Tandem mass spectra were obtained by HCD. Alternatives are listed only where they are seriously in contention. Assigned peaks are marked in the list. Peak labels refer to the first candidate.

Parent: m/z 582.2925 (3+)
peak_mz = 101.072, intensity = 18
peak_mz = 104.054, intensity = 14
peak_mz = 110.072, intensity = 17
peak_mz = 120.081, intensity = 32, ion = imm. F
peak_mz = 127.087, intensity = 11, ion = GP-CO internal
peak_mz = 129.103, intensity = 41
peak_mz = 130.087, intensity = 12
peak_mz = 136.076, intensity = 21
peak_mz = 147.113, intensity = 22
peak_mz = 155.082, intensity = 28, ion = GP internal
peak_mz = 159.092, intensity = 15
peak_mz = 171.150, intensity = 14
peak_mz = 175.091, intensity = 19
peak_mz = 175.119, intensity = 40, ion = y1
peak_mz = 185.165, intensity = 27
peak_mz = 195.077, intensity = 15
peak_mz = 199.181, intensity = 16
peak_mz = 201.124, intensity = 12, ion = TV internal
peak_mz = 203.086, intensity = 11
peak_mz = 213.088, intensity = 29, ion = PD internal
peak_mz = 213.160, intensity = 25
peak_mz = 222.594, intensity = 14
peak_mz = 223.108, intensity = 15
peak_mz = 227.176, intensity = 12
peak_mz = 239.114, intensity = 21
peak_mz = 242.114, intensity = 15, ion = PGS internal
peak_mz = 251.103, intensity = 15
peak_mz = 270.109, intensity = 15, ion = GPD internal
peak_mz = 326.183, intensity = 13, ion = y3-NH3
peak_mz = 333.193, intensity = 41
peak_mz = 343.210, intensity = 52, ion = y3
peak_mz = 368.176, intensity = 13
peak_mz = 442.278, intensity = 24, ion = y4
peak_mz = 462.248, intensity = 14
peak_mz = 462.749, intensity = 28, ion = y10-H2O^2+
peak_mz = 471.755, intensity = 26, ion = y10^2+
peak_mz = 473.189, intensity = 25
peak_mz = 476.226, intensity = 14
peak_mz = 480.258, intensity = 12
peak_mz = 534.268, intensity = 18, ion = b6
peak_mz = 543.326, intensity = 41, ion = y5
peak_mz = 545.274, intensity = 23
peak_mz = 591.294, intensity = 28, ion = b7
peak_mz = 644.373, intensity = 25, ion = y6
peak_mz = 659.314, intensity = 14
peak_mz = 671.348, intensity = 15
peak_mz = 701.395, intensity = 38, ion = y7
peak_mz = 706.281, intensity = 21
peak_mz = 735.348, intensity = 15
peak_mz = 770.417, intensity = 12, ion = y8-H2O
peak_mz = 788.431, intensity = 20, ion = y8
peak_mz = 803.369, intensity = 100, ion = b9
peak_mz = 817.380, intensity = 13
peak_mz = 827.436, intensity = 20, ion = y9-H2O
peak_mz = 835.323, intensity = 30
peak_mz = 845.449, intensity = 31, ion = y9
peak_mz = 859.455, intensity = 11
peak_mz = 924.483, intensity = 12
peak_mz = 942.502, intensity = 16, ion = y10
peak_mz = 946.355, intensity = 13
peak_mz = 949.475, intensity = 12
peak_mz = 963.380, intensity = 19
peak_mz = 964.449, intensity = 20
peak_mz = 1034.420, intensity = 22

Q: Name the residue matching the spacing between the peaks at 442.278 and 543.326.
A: The distance between the peaks is 101.048, which fits the residue mass of threonine (T), 101.048.

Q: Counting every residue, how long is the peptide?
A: Peptide length = 19 residues.

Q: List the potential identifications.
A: KSGGGFGPDPGSGTTVPAR [0.99]

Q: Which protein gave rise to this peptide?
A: Sentrin-specific protease 3 (SENP3, Q9H4L4), residues 43 to 61.

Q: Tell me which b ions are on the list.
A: b6, b7 and b9.

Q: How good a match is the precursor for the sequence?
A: +1.0 ppm, based on a calculated m/z of 582.2919.

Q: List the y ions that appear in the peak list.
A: y1, y3, y4, y5, y6, y7, y8, y9 and y10.